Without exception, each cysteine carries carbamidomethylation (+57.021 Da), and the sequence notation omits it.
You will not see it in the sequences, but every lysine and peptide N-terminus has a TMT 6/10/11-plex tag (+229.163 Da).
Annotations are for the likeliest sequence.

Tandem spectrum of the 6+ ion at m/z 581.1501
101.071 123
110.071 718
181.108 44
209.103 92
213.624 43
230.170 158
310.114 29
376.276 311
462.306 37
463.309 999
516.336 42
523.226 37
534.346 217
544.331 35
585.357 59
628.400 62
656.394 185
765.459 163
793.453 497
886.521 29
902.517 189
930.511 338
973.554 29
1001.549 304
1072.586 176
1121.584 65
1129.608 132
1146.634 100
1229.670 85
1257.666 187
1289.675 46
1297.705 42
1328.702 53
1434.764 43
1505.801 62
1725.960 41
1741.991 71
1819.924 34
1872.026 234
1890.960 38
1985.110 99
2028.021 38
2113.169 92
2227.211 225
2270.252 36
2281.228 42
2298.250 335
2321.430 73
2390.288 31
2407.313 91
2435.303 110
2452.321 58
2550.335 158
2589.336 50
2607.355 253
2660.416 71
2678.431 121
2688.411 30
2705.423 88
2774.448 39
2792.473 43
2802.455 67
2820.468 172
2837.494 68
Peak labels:
| m/z | ion |
|---|---|
| 101.071 | imm. Q |
| 110.071 | imm. H |
| 181.108 | int(AH-CO) |
| 209.103 | int(AH) |
| 230.170 | intact tag |
| 310.114 | int(HN[+0.9840]G) |
| 376.276 | y_1 |
| 463.309 | y_2 |
| 516.336 | y_3-H2O |
| 534.346 | y_3 |
| 544.331 | int(GKE) |
| 585.357 | b_4 |
| 628.400 | a_5 |
| 656.394 | b_5 |
| 765.459 | a_6 |
| 793.453 | b_6 |
| 902.517 | a_7 |
| 930.511 | b_7 |
| 973.554 | a_8 |
| 1001.549 | b_8 |
| 1072.586 | b_9 |
| 1129.608 | b_10 |
| 1229.670 | a_11 |
| 1257.666 | b_11 |
| 1328.702 | b_12 |
| 1725.960 | b_14-NH3 |
| 1872.026 | b_15 |
| 1985.110 | b_16 |
| 2113.169 | b_17 |
| 2227.211 | b_18 |
| 2270.252 | a_19 |
| 2281.228 | b_19-NH3 |
| 2298.250 | b_19 |
| 2407.313 | a_20 |
| 2435.303 | b_20 |
| 2550.335 | b_21 |
| 2589.336 | b_22-H2O |
| 2607.355 | b_22 |
| 2688.411 | b_23-H2O |
| 2792.473 | a_24 |
| 2802.455 | b_24-H2O |
| 2820.468 | b_24 |
Possible peptides: {"LGQGAHHAAGQAGKELQNAHN[+0.9840]GVNQASK": "medium", "LGQGAHHAAGQAGKELQNAHNGVN[+0.9840]QASK": "very low", "LGQGAHHAAGQAGKELQNAHNGVNQ[+0.9840]ASK": "very low"}
Source protein: Suprabasin (SBSN, Q6UWP8)

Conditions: In terms of species, the sample is from Homo sapiens. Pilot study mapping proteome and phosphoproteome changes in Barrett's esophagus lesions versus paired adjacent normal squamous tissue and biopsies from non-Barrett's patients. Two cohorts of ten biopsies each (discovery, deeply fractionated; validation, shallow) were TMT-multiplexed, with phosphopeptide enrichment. The sample: material: esophageal biopsy; multiplexed: Barrett's esophagus, paired adjacent normal and non-Barrett's control biopsies. The digest was prepared with trypsin. Acquisition was done on Q Exactive HF-X. The peak lists were processed by MaxQuant, which moves fragments of known charge to their 1+ m/z.